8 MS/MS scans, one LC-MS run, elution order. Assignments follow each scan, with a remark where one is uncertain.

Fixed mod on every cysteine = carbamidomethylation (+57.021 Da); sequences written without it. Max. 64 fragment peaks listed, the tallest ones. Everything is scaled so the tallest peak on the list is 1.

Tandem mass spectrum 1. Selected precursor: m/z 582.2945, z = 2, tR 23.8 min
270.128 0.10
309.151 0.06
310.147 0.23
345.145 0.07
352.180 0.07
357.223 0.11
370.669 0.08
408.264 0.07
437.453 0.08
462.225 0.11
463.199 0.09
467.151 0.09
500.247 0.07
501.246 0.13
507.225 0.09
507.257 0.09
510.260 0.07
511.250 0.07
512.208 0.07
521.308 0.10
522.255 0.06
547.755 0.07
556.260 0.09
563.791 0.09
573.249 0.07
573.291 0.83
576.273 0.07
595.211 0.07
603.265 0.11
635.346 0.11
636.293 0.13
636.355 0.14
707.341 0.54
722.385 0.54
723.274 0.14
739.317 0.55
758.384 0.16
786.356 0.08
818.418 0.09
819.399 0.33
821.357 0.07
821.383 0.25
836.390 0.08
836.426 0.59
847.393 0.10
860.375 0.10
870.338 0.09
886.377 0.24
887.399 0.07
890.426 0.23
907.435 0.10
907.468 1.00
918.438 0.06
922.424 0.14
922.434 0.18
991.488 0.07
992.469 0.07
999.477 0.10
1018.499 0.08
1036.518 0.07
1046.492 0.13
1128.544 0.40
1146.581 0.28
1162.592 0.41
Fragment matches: 310.15: b3-18, 512.21: b5-17, 521.31: y4, 573.29: precursor-18^2, 635.35: y5, 722.39: y6, 739.32: b7-18, 818.42: y7-18, 819.40: y7-17, 836.43: y7, 886.38: b8-18, 890.43: y8-17, 907.47: y8, 999.48: b9-18, 1018.50: y9-17
Peptide: QQANSNNFLK - 99%
Modified residues: none
Molecular formula: C49H78N16O17
Error: +1.2 ppm
Backbone bonds with an ion: 5 of 9
Protein: Uncharacterized protein (D1632_03360, A0A3M7LG17)
Observed mass: 1162.574 Da

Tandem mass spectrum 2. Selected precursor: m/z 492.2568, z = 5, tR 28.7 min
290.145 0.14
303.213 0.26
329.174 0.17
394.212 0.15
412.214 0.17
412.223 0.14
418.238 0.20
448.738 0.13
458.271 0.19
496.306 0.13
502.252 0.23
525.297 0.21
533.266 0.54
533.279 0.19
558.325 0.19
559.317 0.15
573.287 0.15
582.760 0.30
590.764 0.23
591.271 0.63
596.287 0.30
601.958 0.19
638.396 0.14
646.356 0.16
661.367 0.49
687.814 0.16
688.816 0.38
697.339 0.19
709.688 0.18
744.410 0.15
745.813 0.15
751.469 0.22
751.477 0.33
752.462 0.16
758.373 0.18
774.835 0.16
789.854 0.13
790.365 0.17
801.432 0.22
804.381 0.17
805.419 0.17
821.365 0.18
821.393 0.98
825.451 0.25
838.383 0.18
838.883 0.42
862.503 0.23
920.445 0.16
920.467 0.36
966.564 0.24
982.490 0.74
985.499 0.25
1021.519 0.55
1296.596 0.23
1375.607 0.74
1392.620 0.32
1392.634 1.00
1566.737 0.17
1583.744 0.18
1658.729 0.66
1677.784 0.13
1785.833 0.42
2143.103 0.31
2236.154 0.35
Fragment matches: 303.21: y2, 418.24: y3, 502.25: y8-18^2, 533.27: y4, 582.76: y9-17^2, 591.27: y9^2, 601.96: y15^3, 661.37: y5, 687.81: y11-18^2, 745.81: y12-17^2, 789.85: y13^2, 804.38: y6-17, 821.39: y6, 838.38: y14^2, 920.47: y7, 1021.52: y8, 1375.61: y11-17, 1392.63: y11, 1658.73: y14-17, 1785.83: y15-18, 2143.10: y18
Peptide: VSQLLIKPADPNCTVCKDDRK - 99%
Modified residues: only the fixed ones
Molecular formula: C103H177N31O34S2
Error: -1.6 ppm
Backbone bonds with an ion: 13 of 20
Protein: DUF2147 domain-containing protein (D1631_06540, A0A3M7L9J9)
Observed mass: 2456.248 Da

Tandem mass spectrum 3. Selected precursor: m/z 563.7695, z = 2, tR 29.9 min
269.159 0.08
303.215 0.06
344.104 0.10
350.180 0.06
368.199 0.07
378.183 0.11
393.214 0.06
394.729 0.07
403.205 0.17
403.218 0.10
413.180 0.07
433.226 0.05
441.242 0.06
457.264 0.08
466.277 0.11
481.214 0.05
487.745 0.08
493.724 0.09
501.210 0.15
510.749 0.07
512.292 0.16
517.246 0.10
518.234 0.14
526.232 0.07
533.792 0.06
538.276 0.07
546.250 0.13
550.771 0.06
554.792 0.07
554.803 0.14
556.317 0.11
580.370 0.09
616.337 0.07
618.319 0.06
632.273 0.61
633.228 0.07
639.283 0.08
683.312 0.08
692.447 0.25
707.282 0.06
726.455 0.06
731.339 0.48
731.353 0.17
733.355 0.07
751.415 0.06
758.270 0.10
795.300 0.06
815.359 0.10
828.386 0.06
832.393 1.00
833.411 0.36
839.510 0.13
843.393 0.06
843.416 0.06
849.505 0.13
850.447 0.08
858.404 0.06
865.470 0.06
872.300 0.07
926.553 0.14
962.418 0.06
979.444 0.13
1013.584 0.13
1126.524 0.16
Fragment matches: 368.20: a3, 378.18: b3-18, 403.21: y3, 501.21: y4-17, 518.23: y4, 632.27: y5, 731.34: y6, 815.36: y7-17, 832.39: y7, 962.42: y8-17, 979.44: y8, 1126.52: precursor
Peptide: FFTVNDNNR - 99%
Modified residues: none
Molecular formula: C49H71N15O16
Error: +3.7 ppm
Backbone bonds with an ion: 6 of 8
Observed mass: 1125.524 Da

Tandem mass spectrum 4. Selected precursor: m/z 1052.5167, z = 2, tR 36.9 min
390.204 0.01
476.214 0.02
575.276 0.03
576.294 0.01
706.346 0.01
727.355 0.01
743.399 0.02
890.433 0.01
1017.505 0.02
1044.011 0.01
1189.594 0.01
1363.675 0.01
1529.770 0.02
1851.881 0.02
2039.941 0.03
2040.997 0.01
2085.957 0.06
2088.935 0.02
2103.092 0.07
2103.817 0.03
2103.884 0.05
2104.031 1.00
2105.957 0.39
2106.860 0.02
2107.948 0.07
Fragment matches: 390.20: y3, 476.21: b4, 575.28: b5, 1044.01: precursor-17^2, 1189.59: y10, 1529.77: y13
Peptide: VDFNVPQDDQLKVTDNTR - 60%
Observed mass: 2103.019 Da

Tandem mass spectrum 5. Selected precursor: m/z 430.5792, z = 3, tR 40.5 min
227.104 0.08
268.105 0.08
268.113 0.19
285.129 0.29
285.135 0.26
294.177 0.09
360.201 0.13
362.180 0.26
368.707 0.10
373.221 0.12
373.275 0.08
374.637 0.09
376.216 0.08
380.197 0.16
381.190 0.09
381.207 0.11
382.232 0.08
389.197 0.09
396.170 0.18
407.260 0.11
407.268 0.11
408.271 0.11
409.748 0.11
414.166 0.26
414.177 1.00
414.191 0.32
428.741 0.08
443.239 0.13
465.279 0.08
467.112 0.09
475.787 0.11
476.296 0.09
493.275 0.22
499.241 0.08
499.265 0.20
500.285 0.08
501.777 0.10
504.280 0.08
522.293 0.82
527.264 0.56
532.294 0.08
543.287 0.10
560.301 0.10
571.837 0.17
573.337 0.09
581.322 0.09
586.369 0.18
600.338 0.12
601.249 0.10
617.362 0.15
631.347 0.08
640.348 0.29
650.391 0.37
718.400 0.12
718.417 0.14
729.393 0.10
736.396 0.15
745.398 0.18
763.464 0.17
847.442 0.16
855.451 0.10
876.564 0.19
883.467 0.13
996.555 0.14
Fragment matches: 285.14: b2, 376.22: b6-17^2, 382.23: y6^2, 396.17: b3-18, 407.27: y3, 414.18: b3, 493.28: internal HELI, 499.27: a4, 504.28: y4-18, 522.29: y4, 527.26: b4, 571.84: y9^2, 640.35: b5, 650.39: y5, 763.46: y6, 876.56: y7, 883.47: b7
Peptide: FHELIKDFLK - 99%
Modified residues: none
Molecular formula: C63H96N14O15
Error: -1.7 ppm
Backbone bonds with an ion: 7 of 9
Protein: NADH-quinone oxidoreductase subunit D (nuoD, A0A3M7LFQ2)
Observed mass: 1288.716 Da

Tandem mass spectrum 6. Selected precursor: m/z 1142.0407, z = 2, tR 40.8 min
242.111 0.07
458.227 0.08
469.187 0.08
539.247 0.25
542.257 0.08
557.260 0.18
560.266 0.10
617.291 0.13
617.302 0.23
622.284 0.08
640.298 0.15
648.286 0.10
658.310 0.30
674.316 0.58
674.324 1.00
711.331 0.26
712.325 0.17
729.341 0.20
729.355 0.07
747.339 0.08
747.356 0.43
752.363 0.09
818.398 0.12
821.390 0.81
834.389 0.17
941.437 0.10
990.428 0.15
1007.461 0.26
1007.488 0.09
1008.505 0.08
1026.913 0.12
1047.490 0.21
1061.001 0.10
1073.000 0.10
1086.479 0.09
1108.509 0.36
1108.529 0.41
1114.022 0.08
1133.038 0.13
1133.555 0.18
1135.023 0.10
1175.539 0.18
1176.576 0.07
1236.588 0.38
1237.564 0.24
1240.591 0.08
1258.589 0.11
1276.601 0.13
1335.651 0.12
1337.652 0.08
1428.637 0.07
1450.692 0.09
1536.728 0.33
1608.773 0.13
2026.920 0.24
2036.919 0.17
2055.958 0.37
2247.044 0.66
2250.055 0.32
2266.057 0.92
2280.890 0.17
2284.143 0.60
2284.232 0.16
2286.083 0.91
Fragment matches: 557.26: b6-18, 617.30: y6, 658.31: b7-18, 674.32: y7, 729.34: b8-18, 747.36: b8, 821.39: y8, 834.39: b9, 990.43: y9-17, 1007.46: y9, 1047.49: b11, 1108.51: y10, 1133.04: precursor-18^2, 1175.54: b12, 1236.59: y11, 1258.59: b13-18, 1276.60: b13, 1335.65: y12, 1536.73: y14, 2036.92: y20-18
Peptide: EVSSTATASNVQTWFGGNNNAK - 90%
Modified residues: none
Molecular formula: C96H147N29O36
Error: +4.6 ppm
Backbone bonds with an ion: 9 of 21
Observed mass: 2282.067 Da

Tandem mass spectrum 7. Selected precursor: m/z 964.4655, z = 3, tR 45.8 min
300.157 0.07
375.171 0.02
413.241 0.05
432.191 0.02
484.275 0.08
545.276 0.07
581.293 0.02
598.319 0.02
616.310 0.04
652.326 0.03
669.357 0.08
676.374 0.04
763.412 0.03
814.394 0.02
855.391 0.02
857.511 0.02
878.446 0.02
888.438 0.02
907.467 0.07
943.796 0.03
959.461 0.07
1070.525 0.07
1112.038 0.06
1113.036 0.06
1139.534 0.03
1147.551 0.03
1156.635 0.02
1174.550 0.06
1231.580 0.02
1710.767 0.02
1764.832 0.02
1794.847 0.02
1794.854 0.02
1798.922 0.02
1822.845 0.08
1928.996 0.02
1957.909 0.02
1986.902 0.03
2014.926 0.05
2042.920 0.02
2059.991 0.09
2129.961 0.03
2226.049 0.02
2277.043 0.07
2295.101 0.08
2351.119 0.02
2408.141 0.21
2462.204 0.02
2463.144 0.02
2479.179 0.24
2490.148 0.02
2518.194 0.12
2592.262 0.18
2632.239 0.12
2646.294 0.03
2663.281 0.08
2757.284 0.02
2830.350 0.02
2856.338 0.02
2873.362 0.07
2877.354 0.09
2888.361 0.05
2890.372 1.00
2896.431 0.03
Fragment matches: 300.16: b3, 413.24: b4, 484.28: b5, 581.29: b6-17, 598.32: b6, 652.33: b7-17, 669.36: b7, 857.51: y8, 888.44: y26^3, 1112.04: y21^2, 1147.55: y22^2, 1156.64: y12, 1231.58: y24-17^2, 1798.92: y18, 2059.99: y20, 2408.14: y23, 2479.18: y24, 2592.26: y25, 2646.29: y26-17, 2663.28: y26
Peptide: DLALANAYNM(ox)IDEDGINGGAPAKLEATK - 90%
Modified residues: oxidation on M10
Molecular formula: C123H199N33O45S
Error: -9.4 ppm
Backbone bonds with an ion: 10 of 27
Protein: Streptolysin O (D1632_04105, A0A3M7LGB3)
Observed mass: 2890.375 Da
Probable second peptide in the scan: M(ox)LNGLAYVSYHTNDNLYGSSPYGALR/3 at m/z 964.79, with 375.17: b3, 432.19: b4, 545.28: b5, 616.31: b6, 676.37: y6, 763.41: y7, 878.45: b8, 907.47: y9, 1070.53: y10, 1764.83: y16, 1822.85: b16, 2014.93: y18, 2042.92: b18, 2129.96: b19, 2518.19: y23, 2632.24: y24

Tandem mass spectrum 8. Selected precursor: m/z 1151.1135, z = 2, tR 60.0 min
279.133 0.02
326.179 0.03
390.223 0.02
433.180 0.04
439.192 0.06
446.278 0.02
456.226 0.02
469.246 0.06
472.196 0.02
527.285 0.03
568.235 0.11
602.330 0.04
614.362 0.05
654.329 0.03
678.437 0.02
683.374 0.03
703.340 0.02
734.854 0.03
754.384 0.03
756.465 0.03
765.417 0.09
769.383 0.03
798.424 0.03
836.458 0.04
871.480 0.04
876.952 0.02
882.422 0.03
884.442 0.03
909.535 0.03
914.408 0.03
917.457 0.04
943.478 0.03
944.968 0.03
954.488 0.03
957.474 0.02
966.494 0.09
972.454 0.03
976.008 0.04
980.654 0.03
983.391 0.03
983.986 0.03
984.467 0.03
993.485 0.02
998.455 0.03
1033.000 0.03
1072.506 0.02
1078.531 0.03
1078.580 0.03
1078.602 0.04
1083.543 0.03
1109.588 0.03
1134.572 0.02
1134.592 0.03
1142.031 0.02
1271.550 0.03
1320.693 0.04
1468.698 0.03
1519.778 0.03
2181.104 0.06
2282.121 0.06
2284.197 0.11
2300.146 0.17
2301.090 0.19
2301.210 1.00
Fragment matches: 439.19: b5-17, 456.23: b5, 568.24: b6-17, 765.42: y7, 769.38: b8, 836.46: y8, 1078.58: y10, 1109.59: b11, 1519.78: b15-17, 2301.21: precursor
Peptide: GNGNLEIANLLNLEAPTVGTYK - 90%
Modified residues: none
Molecular formula: C101H165N27O34
Error: +4.9 ppm
Backbone bonds with an ion: 6 of 21
Observed mass: 2300.212 Da

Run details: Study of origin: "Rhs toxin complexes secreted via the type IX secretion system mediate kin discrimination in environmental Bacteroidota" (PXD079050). Sampled organism(s): Chryseobacterium nematophagum. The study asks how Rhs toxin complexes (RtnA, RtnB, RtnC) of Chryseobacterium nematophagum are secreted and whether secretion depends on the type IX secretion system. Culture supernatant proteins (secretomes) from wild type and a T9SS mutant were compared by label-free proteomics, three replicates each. Sample conditions: material: culture supernatant (secreted proteins); genotype: wild type; time: overnight culture; extract: TCA precipitation. The proteins underwent trypsin digestion. Acquired on timsTOF HT.